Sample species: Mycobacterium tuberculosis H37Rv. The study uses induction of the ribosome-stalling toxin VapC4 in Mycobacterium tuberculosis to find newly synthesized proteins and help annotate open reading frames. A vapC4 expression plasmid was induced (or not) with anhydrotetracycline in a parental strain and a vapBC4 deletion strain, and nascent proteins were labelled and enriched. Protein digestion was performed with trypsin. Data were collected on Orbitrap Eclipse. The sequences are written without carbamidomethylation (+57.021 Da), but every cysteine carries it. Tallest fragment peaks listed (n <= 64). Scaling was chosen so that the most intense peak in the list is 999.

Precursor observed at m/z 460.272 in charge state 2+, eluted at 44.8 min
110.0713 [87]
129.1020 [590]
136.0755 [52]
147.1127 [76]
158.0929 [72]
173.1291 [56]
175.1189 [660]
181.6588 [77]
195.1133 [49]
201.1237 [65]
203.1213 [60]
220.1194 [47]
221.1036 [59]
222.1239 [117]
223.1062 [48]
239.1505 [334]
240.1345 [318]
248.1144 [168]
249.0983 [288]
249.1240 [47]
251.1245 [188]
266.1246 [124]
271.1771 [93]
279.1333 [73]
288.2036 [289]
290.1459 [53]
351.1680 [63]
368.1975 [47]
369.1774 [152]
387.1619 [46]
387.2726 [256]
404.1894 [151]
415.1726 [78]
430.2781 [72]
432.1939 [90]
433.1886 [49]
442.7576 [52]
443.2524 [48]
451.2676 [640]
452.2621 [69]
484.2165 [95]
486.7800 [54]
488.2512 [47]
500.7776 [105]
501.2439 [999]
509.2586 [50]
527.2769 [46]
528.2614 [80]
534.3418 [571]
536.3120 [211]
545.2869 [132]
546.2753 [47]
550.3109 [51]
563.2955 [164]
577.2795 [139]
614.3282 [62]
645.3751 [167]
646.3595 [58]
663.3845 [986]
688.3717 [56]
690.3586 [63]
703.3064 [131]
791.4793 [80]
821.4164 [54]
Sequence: QKEFVLR
Match confidence: 0.99
Could also be: n/a
Elemental formula: C42H70N12O11 | Backbone bonds with an ion: 6 of 6 | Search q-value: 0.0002 | Organism: Mycobacterium tuberculosis
Fragment ions:
ion	m/z
y5	663.3845
y1	175.1189
parent-H2O^2	451.2676
y4	534.3418
b2-H2O	239.1505
b2-NH3	240.1345
y2	288.2036
y3	387.2726
y5-H2O	645.3751
b3-NH3	369.1774
y2-NH3	271.1771
y6	791.4793
y1-NH3	158.0929
b5-H2O	614.3282
y5-NH3	646.3595
b3-H2O	368.1975